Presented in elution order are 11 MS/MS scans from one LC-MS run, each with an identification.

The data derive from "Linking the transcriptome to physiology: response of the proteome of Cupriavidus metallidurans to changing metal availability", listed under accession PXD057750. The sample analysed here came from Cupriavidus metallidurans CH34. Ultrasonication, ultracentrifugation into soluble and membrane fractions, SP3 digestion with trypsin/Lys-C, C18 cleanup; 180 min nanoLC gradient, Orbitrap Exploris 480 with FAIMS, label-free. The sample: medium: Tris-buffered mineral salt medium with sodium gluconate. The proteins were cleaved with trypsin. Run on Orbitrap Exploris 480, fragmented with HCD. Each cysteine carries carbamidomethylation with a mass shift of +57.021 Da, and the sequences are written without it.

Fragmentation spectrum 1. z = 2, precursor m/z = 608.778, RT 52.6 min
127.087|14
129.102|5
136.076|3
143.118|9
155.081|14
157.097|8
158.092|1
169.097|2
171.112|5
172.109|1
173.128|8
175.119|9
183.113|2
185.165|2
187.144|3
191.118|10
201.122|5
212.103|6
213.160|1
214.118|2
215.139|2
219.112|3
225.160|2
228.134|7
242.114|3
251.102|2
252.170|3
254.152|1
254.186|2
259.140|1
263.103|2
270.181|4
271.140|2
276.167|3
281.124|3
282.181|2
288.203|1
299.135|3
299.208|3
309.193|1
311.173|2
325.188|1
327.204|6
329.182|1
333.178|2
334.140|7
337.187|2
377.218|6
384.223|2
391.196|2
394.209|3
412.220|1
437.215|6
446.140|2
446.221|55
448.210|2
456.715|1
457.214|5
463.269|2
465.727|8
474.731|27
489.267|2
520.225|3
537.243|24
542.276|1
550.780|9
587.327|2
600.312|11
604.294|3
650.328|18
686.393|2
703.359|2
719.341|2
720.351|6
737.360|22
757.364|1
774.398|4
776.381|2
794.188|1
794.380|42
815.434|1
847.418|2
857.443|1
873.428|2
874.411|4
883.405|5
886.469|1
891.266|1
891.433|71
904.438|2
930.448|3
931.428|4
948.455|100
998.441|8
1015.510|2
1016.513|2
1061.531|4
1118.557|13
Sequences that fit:
- AFDYISESER (90%)
Interpreted peaks:
175.119 y1
391.196 y3
720.351 y6
883.405 y7
998.441 y8
219.112 b2
334.140 b3
158.092 y1-NH3
191.118 a2
136.076 imm(Y)
Likely interfering peptide: VGIGPGSICTTR (2+, m/z 609.32): b2 157.097, b3 270.181, y2 276.167, b4 327.204, y4 537.243, y5 650.328, y6 737.360, y7 794.380, y8 891.433, y9 948.455, y11 1118.557

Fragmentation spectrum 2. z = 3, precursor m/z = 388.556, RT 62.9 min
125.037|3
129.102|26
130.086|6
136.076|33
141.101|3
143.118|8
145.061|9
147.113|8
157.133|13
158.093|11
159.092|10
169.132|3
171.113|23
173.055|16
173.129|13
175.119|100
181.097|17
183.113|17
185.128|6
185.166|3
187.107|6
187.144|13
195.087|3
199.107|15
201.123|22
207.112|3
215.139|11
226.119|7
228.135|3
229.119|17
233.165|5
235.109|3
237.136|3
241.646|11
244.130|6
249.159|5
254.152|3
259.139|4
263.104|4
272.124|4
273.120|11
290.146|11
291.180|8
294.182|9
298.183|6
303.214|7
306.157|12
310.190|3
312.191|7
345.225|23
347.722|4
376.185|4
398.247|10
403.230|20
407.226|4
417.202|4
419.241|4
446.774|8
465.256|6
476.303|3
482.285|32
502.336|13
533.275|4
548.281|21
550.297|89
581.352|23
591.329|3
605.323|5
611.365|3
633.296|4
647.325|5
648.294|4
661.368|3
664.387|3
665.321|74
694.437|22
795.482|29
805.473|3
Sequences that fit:
- DGVPTLVHGIR (99%)
Interpreted peaks:
175.119 y1
345.225 y3
482.285 y4
241.646 y4²⁺
581.352 y5
291.180 y5²⁺
694.437 y6
347.722 y6²⁺
795.482 y7
398.247 y7²⁺
446.774 y8²⁺
298.183 y8³⁺
173.055 b2
272.124 b3
158.093 y1-NH3
465.256 y4-NH3
145.061 a2
244.130 a3
254.152 GVP internal
294.182 PTL-H2O internal
312.191 PTL internal

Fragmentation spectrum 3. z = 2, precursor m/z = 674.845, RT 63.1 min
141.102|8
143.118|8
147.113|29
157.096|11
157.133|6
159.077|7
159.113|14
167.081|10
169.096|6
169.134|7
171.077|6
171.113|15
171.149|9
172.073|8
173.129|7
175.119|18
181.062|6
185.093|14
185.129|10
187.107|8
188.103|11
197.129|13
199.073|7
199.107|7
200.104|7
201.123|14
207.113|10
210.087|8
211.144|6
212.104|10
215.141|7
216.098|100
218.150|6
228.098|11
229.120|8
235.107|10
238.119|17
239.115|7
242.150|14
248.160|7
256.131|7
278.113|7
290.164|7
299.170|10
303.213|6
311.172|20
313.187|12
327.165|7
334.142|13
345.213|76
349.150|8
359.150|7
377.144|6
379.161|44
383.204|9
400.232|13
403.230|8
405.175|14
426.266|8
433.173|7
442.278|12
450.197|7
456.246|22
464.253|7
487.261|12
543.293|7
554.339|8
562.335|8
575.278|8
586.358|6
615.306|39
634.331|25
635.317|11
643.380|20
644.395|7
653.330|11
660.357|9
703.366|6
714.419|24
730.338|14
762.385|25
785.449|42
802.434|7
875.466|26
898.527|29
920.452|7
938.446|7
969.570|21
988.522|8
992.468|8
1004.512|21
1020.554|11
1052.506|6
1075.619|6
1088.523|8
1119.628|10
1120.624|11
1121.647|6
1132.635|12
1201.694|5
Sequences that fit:
- GTSVEIQFSPQR (90%)
Interpreted peaks:
175.119 y1
400.232 y3
487.261 y4
634.331 y5
762.385 y6
875.466 y7
1004.512 y8
159.077 b2
383.204 y3-NH3
543.293 y9-H2O²⁺
228.098 b3-H2O
327.165 b4-H2O
Likely interfering peptide: PVNPSASLAPSATVDPDGQAK (3+, m/z 674.68): y1 147.113, b2 197.129, y2 218.150, b3 311.172, y4 403.230, y6 615.306, y7 730.338, y11 1088.523

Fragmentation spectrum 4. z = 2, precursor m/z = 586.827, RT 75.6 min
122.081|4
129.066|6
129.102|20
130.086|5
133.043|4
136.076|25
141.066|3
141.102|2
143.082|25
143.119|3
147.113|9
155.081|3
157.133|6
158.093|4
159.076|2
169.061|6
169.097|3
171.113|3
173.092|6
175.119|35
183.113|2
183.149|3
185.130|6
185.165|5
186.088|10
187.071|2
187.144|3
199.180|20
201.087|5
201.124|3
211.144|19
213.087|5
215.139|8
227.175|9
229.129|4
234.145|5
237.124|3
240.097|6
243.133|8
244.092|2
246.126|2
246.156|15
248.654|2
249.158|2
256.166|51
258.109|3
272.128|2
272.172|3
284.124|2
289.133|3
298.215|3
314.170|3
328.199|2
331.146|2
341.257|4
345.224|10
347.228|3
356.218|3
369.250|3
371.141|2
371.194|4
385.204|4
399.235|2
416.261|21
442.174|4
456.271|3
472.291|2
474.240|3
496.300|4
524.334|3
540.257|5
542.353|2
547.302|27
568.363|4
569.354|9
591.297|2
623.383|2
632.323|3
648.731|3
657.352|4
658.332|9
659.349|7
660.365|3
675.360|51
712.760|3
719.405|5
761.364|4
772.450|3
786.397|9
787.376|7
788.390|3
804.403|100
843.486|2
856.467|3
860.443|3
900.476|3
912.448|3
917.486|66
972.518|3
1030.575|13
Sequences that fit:
- AALLEQMAVAR (99%)
Interpreted peaks:
175.119 y1
246.156 y2
345.224 y3
416.261 y4
547.302 y5
675.360 y6
804.403 y7
917.486 y8
1030.575 y9
143.082 b2
256.166 b3
369.250 b4
158.093 y1-NH3
229.129 y2-NH3
328.199 y3-NH3
399.235 y4-NH3
658.332 y6-NH3
786.397 y7-H2O
787.376 y7-NH3
341.257 a4
143.119 AV-CO internal
157.133 AL-CO internal
171.113 AV internal
185.130 AL internal
199.180 LL-CO internal
215.139 LE-CO internal
227.175 LL internal
240.097 EQ-H2O internal
243.133 LE internal
258.109 EQ internal
298.215 ALL internal
331.146 QMA internal
356.218 LLE internal
371.194 LEQ internal

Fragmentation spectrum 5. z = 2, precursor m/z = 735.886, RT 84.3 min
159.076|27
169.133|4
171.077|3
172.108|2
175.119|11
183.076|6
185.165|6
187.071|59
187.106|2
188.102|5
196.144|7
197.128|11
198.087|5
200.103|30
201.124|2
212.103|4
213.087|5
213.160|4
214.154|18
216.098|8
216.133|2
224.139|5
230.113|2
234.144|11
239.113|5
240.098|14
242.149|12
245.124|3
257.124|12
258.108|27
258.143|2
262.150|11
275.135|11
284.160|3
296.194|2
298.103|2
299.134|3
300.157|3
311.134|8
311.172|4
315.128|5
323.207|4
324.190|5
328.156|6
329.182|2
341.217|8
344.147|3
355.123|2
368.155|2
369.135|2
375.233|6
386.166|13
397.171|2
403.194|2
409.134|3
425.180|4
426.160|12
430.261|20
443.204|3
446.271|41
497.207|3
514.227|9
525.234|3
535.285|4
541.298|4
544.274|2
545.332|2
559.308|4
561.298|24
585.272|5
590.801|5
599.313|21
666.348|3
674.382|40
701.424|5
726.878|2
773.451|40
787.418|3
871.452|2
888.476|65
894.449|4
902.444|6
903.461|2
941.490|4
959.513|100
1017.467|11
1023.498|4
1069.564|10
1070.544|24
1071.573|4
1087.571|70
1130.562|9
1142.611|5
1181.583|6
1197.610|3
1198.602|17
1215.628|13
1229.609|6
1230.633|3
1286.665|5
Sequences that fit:
- QLVLDDLDEPVSK (90%)
Interpreted peaks:
234.144 y2
430.261 y4
559.308 y5
787.418 y7
902.444 y8
1017.467 y9
1130.562 y10
242.149 b2
341.217 b3
216.133 y2-H2O
541.298 y5-H2O
224.139 b2-H2O
323.207 b3-H2O
324.190 b3-NH3
666.348 b6-H2O
894.449 b8-H2O
1023.498 b9-H2O
214.154 a2
726.878 precursor-H2O²⁺

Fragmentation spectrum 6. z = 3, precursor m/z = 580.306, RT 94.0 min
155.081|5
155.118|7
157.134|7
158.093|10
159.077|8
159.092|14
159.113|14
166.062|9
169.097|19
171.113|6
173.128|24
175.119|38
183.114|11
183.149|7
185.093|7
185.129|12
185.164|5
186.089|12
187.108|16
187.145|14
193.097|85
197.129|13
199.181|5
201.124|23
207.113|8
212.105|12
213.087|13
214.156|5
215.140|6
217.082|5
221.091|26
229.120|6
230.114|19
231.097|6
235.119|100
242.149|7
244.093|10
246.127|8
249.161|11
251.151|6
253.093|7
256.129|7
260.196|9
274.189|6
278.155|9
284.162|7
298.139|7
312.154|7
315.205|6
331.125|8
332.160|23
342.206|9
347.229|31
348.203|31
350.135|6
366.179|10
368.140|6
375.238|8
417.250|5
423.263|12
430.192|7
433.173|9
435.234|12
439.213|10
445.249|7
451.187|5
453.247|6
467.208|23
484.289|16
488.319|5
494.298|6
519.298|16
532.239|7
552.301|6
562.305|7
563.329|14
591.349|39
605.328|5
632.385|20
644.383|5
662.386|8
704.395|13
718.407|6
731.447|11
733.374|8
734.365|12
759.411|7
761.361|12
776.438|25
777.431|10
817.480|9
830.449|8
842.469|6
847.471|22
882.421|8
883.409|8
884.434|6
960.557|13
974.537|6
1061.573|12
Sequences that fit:
- GYETVTQIANAPAYLK (99%)
Interpreted peaks:
260.196 y2
423.263 y3
494.298 y4
591.349 y5
662.386 y6
776.438 y7
847.471 y8
960.557 y9
221.091 b2
350.135 b3
451.187 b4
759.411 y7-NH3
830.449 y8-NH3
433.173 b4-H2O
532.239 b5-H2O
761.361 b7-H2O
193.097 a2
332.160 PAY internal
445.249 PAYL internal
Likely interfering peptide: VSDQVIAGLMK (2+, m/z 580.82): b2 187.108, y2 278.155, b4 430.192, y5 519.298, y6 632.385, y7 731.447, y9 974.537, y10 1061.573

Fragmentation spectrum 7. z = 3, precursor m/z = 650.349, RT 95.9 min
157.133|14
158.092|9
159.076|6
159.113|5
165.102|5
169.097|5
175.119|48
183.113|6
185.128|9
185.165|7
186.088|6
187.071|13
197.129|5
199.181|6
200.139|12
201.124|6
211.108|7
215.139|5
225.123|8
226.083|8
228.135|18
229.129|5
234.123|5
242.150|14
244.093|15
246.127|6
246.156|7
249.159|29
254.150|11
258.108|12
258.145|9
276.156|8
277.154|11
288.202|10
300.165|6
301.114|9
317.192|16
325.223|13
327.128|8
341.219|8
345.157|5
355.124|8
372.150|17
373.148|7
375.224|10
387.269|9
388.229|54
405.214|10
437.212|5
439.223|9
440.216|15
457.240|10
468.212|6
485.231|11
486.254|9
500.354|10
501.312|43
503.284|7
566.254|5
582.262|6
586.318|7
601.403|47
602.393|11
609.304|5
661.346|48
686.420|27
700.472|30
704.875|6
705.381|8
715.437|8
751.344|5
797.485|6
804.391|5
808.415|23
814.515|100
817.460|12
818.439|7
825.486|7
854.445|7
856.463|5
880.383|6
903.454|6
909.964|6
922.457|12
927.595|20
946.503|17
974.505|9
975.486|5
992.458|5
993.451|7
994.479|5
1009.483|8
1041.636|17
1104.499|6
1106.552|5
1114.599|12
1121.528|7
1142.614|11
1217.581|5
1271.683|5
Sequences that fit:
- IQDALHEGQELIVQVEK (90%)
Interpreted peaks:
276.156 y2
375.224 y3
503.284 y4
715.437 y6
1271.683 y11
704.875 y12²⁺
854.445 y15²⁺
242.150 b2
1121.528 b10
258.145 y2-H2O
486.254 y4-NH3
909.964 y16-NH3²⁺
225.123 b2-NH3
1104.499 b10-NH3
1217.581 b11-NH3
705.381 y12²⁺ M+1
Likely interfering peptide: AGENINVTLVLR (2+, m/z 649.87): y1 175.119, b3 258.108, y2 288.202, b4 372.150, y3 387.269, y4 500.354, y5 601.403, y6 700.472, y7 814.515, y8 927.595, y9 1041.636

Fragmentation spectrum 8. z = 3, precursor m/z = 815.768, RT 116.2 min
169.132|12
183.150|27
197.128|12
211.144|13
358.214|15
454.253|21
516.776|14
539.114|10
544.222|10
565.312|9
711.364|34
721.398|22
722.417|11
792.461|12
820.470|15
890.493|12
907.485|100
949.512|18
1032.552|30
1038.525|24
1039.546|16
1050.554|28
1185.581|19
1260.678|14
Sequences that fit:
- VTLNHGVVETPIFMPVGTYGSVK (90%)
Interpreted peaks:
711.364 y7
907.485 y9
454.253 y9²⁺
1038.525 y10
1185.581 y11
565.312 b5
721.398 b7
820.470 b8
949.512 b9
1050.554 b10
1260.678 b12
1032.552 b10-H2O
516.776 b10-H2O²⁺
169.132 PV-CO internal
183.150 PI-CO internal
197.128 PV internal
211.144 PI internal
358.214 PIF internal

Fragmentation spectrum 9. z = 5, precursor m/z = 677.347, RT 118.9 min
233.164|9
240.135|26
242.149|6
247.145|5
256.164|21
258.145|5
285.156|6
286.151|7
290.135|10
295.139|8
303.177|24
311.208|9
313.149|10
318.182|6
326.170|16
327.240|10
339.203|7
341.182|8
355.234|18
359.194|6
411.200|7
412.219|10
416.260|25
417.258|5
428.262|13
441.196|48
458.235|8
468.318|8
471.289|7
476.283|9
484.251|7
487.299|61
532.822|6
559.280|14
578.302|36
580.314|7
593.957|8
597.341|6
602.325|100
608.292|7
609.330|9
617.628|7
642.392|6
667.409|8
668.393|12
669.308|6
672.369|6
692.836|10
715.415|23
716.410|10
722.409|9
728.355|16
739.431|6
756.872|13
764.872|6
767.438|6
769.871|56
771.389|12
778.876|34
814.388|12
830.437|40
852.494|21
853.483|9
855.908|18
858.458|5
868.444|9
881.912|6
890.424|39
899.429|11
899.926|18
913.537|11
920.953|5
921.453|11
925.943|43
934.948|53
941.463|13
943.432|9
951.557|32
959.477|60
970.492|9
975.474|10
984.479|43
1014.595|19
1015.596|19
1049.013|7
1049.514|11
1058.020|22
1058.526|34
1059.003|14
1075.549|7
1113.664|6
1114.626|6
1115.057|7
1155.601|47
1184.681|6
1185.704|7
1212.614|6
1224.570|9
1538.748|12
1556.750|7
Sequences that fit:
- SGLTLHLSEHHGDATPGSAVFIPVEDIDALQR (99%)
Interpreted peaks:
303.177 y2
416.260 y3
487.299 y4
602.325 y5
715.415 y6
830.437 y7
959.477 y8
1155.601 y10
578.302 y10²⁺
258.145 b3
359.194 b4
609.330 b6
722.409 b7
1075.549 b10
1212.614 b11
692.836 b13²⁺
728.355 b14²⁺
1556.750 b15
778.876 b15²⁺
855.908 b17²⁺
899.429 b18²⁺
934.948 b19²⁺
984.479 b20²⁺
1058.020 b21²⁺
286.151 y2-NH3
941.463 y8-H2O
240.135 b3-H2O
341.182 b4-H2O
1538.748 b15-H2O
769.871 b15-H2O²⁺
890.424 b18-H2O²⁺
925.943 b19-H2O²⁺
975.474 b20-H2O²⁺
1049.013 b21-H2O²⁺
242.149 LQ internal
247.145 VF internal
313.149 PGSA internal
318.182 AVF internal
326.170 PVE internal
412.219 PGSAV internal
441.196 PVED internal
669.308 PVEDID internal
899.926 b18²⁺ M+1
1049.514 b21-H2O²⁺ M+1
1058.526 b21²⁺ M+1

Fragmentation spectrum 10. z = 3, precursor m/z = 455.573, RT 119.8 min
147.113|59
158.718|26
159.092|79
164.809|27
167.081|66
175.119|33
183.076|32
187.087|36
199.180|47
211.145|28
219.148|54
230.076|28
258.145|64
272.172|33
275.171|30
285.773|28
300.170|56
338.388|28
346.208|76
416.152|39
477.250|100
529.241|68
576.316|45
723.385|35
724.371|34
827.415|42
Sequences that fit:
- LWNDIFVMAQK (99%)
Interpreted peaks:
147.113 y1
275.171 y2
346.208 y3
477.250 y4
576.316 y5
723.385 y6
300.170 b2
529.241 b4
258.145 y2-NH3
272.172 a2
230.076 ND internal
159.092 imm(W)

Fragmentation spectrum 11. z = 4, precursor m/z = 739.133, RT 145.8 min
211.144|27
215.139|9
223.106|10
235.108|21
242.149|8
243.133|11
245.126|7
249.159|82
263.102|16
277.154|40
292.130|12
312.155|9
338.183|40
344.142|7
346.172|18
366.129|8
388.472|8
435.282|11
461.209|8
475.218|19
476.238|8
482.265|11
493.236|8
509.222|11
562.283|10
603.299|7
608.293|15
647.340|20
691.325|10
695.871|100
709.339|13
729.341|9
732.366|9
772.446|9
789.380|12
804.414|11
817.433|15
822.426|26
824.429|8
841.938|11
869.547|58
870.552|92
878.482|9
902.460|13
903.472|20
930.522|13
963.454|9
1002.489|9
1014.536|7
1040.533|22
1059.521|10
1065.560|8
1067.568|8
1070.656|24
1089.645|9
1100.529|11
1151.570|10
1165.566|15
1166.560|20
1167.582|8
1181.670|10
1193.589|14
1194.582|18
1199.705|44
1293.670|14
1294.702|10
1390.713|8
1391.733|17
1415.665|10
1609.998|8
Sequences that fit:
- HGWQVTLIDDVIADPPEHIVLEATER (90%)
Interpreted peaks:
476.238 y4
817.433 y7
930.522 y8
1067.568 y9
1293.670 y11
647.340 y11²⁺
1390.713 y12
695.871 y12²⁺
509.222 b4
608.293 b5
709.339 b6
822.426 b7
1165.566 b10
691.325 b6-H2O
346.172 b6-H2O²⁺
804.414 b7-H2O
344.142 IDD internal
461.209 PPEH internal
1166.560 b10 M+1